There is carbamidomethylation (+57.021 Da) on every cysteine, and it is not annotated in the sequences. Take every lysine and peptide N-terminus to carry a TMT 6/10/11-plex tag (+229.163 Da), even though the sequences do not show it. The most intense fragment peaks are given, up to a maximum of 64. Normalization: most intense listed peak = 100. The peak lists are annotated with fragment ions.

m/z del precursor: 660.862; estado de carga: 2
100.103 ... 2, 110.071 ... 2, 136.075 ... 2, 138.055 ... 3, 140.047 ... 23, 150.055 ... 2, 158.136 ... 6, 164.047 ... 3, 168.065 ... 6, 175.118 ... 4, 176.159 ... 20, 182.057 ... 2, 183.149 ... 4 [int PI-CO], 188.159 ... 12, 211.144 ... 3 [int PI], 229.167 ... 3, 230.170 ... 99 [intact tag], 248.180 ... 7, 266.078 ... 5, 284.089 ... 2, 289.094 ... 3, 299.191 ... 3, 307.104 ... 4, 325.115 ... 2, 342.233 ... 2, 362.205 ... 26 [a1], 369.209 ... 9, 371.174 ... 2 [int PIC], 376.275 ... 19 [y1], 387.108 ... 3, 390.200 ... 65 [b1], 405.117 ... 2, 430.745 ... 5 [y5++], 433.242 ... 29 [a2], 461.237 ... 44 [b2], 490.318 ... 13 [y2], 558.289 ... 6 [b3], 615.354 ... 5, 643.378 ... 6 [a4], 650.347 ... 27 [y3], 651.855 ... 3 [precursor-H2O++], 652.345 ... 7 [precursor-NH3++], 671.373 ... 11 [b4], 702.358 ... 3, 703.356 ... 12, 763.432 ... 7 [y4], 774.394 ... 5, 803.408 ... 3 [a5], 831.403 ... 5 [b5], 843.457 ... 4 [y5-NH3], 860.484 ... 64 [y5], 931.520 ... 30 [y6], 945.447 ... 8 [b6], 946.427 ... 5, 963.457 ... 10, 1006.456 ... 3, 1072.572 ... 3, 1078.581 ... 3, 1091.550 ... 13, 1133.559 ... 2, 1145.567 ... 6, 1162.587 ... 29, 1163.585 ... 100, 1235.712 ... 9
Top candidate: CAPICNK
P(correct): 0.99
Modifications: only the fixed ones
Molecular formula: C50[13C]8H99N13[15N]2O15S2
Calculated monoisotopic mass: 1319.7096 Da
Intensity explained: 59%
Measured neutral mass: 1319.709 Da
Order not shown by the fragments: none

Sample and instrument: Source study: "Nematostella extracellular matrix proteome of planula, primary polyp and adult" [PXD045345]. The sample was taken from Nematostella vectensis. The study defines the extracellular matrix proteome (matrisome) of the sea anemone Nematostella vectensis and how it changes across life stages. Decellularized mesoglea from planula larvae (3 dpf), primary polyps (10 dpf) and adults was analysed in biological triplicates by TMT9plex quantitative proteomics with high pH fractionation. Sample conditions: material: decellularized mesoglea (extracellular matrix). Protein digestion was performed with trypsin. These spectra were measured on Q Exactive.